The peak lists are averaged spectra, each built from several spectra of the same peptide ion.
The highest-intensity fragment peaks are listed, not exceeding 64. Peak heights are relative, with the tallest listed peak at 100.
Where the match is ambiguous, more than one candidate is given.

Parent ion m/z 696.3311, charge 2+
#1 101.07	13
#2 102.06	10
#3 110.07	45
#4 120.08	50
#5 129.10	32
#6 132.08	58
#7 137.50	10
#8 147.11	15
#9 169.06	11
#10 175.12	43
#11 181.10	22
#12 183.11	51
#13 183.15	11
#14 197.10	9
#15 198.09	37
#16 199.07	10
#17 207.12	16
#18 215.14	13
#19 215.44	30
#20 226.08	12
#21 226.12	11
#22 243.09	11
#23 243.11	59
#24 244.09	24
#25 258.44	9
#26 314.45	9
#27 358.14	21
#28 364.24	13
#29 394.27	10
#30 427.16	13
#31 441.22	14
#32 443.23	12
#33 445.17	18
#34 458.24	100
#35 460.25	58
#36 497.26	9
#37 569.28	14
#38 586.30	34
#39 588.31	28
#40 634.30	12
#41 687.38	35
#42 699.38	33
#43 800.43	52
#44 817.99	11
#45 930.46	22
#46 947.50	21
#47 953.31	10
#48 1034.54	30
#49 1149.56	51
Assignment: (+57.02)-GQDSFTIQPGER (prob. 0.99)
Elemental formula: C58H90N18O22
Monoisotopic mass: 1390.6477 Da
Bonds covered: 8 of 11
Protein match: Deoxyuridine 5'-triphosphate nucleotidohydrolase (dut, P06968)
Location: 105-116
Protein's organism: Escherichia coli
Peaks accounted for:
y1 175.12
y4 458.24
y5 586.30
y6 699.38
y7 800.43
y8 947.50
y9 1034.54
y10 1149.56
b2 243.11
b3 358.14
b4 445.17
y4-NH3 441.22
y5-NH3 569.28
y8-NH3 930.46
b2-NH3 226.08
b4-H2O 427.16
int(TI) 215.14
int(QP) 226.12
int(QD) 244.09
Imm-Q 101.07
Imm-E 102.06
Imm-F 120.08

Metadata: The sample analysed here came from Escherichia coli. Which fragmentation method? HCD.